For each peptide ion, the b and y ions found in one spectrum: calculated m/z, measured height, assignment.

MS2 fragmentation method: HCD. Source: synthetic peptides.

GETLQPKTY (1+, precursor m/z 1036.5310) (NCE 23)
288.12 : 300 "b3"
401.20 : 400 "b4"
508.28 : 10000 "y4"
529.26 : 1200 "b5"
636.34 : 700 "y5"
749.42 : 200 "y6"
754.41 : 500 "b7"
850.47 : 800 "y7"
855.46 : 2800 "b8"

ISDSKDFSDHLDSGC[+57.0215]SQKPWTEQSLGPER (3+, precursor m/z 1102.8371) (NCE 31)
175.12 : 900 "y1"
201.12 : 400 "b2"
458.24 : 1000 "y4"
646.30 : 600 "b6"
650.32 : 700 "y11(2+)"
658.35 : 700 "y6"
714.37 : 500 "y12(2+)"
786.41 : 1000 "y7"
793.37 : 400 "b7"
876.36 : 500 "b16(2+)"
915.45 : 700 "y8"
973.95 : 600 "y17(2+)"
995.43 : 900 "b9"
1004.44 : 1000 "b18(2+)"
1016.50 : 1801 "y9"
1031.47 : 600 "y18(2+)"
1088.01 : 300 "y19(2+)"
1132.49 : 800 "b10"
1156.54 : 900 "y20(2+)"
1202.58 : 900 "y10"
1214.05 : 400 "y21(2+)"
1245.57 : 700 "b11"
1257.57 : 700 "y22(2+)"
1299.63 : 10000 "y11"
1331.10 : 500 "y23(2+)"
1360.60 : 800 "b12"
1388.62 : 500 "y24(2+)"
1427.73 : 400 "y12"

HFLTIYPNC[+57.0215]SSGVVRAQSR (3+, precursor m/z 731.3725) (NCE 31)
175.12 : 532 "y1"
285.13 : 3403 "b2"
398.22 : 638 "b3"
499.27 : 213 "b4"
612.35 : 213 "b5"
709.35 : 3618 "y13(2+)"
775.41 : 213 "b6"
790.88 : 4043 "y14(2+)"
847.43 : 2340 "y15(2+)"
897.95 : 5107 "y16(2+)"
954.49 : 10000 "y17(2+)"
1028.03 : 5000 "y18(2+)"

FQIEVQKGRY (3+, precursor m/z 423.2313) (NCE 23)
276.13 : 1500 "b2"
375.72 : 500 "y6(2+)"
395.20 : 400 "y3"
440.24 : 900 "y7(2+)"
496.78 : 10000 "y8(2+)"
523.30 : 400 "y4"
560.81 : 2900 "y9(2+)"
651.36 : 300 "y5"
750.43 : 300 "y6"
879.47 : 100 "y7"